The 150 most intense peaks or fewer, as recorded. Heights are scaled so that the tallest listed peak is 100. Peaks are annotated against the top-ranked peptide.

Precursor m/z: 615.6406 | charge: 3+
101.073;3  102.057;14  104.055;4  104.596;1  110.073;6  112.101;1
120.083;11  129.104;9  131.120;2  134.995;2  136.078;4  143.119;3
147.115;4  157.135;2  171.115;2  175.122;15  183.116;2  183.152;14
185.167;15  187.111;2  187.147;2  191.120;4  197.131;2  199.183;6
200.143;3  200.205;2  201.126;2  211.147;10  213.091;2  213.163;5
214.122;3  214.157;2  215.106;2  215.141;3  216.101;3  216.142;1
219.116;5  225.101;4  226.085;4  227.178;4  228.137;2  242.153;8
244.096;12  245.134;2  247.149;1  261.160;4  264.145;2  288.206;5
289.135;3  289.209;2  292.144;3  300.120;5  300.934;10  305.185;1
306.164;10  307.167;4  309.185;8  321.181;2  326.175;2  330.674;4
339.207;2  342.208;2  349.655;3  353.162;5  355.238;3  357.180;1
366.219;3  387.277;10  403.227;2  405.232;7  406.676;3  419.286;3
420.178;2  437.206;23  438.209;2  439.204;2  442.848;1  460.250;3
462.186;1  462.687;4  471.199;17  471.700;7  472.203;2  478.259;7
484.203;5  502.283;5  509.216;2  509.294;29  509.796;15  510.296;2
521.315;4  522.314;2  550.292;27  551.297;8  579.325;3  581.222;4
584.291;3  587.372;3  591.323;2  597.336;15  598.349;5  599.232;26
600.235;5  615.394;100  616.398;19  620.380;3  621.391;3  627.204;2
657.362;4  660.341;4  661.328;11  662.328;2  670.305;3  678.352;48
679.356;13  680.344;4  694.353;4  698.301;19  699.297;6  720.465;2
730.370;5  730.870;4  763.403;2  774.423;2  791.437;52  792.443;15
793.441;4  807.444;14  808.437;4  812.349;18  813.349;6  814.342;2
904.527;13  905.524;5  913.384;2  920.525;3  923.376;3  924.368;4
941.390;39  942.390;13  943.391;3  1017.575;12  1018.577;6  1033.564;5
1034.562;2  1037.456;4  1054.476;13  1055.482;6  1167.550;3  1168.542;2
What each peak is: 175.122 [y1 +R] | 306.164 [y2 +M] | 437.206 [y3 +M] | 550.292 [y4 +L] | 678.352 [y5 +Q] | 791.437 [y6 +L] | 904.527 [y7 +L] | 1033.564 [y8 +E] | 225.101 [b2 +HS] | 353.162 [b3 +Q] | 484.203 [b4 +M] | 599.232 [b5 +D] | 300.120 [b5++] | 698.301 [b6 +V] | 349.655 [b6++] | 812.349 [b7 +N] | 406.676 [b7++] | 941.390 [b8 +E] | 471.199 [b8++] | 1054.476 [b9 +L] | 584.291 [b10++ +L] | 289.135 [y2-NH3] | 420.178 [y3-NH3] | 661.328 [y5-NH3] | 581.222 [b5-H2O] | 923.376 [b8-H2O] | 924.368 [b8-NH3] | 462.687 [b8-NH3++] | 1037.456 [b9-NH3] | 670.305 [a6] | 187.111 [internal-DV-CO] | 199.183 [internal-LL-CO] | 214.122 [internal-VN] | 214.157 [internal-LQ-CO] | 215.106 [internal-DV] | 216.101 [internal-SQ] | 226.085 [internal-NE-H2O] | 227.178 [internal-LL] | 242.153 [internal-LQ] | 244.096 [internal-NE] | 245.134 [internal-LM] | 355.238 [internal-LLQ] | 357.180 [internal-NEL] | 101.073 [imm. Q] | 102.057 [imm. E] | 104.055 [imm. M] | 110.073 [imm. H] | 307.167 [y2 iso1] | 438.209 [y3 iso1] | 471.700 [b8++ iso1] | 472.203 [b8++ iso2] | 551.297 [y4 iso1] | 600.235 [b5 iso1] | 662.328 [y5-NH3 iso1] | 679.356 [y5 iso1] | 792.443 [y6 iso1] | 793.441 [y6 iso2] | 813.349 [b7 iso1] | 905.524 [y7 iso1] | 942.390 [b8 iso1] | 943.391 [b8 iso2] | 1034.562 [y8 iso1] | 1055.482 [b9 iso1]
Best match: HSQMDVNELLQLMMR
Confidence in the match: very high, 99%
PTMs: none
Calculated monoisotopic mass: 1843.8743 Da
Precursor error: +13.9 ppm
Explained intensity: 53%
Source protein: Master regulator for biofilm formation via regulation of RNase Y (rnyA, A0A1D2L3A4)
Residues: 91-105
Taxon: Brochothrix thermosphacta
Neutral mass: 1843.900 Da
Residues whose order the peaks leave open: H1-S2
Likely also present: VLPIIEMISSK [z=2] - 147.115 [y1] | 213.163 [b2] | 321.181 [y3] | 694.353 [y6] | 807.444 [y7] | 920.525 [y8] | 1017.575 [y9]

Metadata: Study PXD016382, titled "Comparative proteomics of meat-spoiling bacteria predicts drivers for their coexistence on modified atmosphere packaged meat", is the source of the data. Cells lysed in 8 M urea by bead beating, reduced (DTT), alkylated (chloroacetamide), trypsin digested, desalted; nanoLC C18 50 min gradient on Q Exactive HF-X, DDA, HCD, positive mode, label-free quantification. Experimental condition: material: bacterial cells; medium: meat simulation medium; time: exponential growth phase. The proteins underwent trypsin digestion. Fragmentation: HCD; instrument: Q Exactive HF-X.